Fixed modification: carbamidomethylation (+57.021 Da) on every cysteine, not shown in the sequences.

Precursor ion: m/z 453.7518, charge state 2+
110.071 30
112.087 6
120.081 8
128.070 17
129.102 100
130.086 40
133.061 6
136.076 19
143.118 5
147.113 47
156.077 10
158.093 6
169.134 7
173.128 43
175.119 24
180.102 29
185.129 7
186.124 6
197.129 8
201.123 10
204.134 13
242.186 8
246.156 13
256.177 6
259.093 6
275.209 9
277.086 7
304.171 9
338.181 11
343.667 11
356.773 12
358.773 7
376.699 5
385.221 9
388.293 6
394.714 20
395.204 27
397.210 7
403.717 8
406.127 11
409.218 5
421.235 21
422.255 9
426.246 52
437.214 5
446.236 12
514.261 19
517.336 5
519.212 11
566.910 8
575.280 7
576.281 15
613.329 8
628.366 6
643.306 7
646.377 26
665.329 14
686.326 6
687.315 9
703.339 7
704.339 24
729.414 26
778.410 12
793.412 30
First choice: IM(ox)EELKK - very strong, 99%
Elemental formula: C39H71N9O13S | Theoretical neutral mass: 905.4892 Da | Mass error: -0.2 ppm | Share of listed intensity explained: 33% | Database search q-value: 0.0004 | From protein: AAA domain-containing protein (GQ588_02575, A0A857DFM6) | Protein positions: 696-702 | Residues the ladder does not order: none
Fragment ions: 129.102 is y1-H2O, 130.086 is y1-NH3, 147.113 is y1, 197.129 is b2-CH4SO, 275.209 is y2, 388.293 is y3, 397.210 is y6++, 517.336 is y4, 519.212 is b4, 628.366 is y5-H2O, 646.377 is y5, 729.414 is y6-CH4SO, 793.412 is y6

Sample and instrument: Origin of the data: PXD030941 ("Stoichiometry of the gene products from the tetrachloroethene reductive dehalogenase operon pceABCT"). The sample under study is from Dehalobacter restrictus. The digestion used trypsin. The peptide ions were fragmented by HCD; the mass spectrometer was Orbitrap Exploris 480.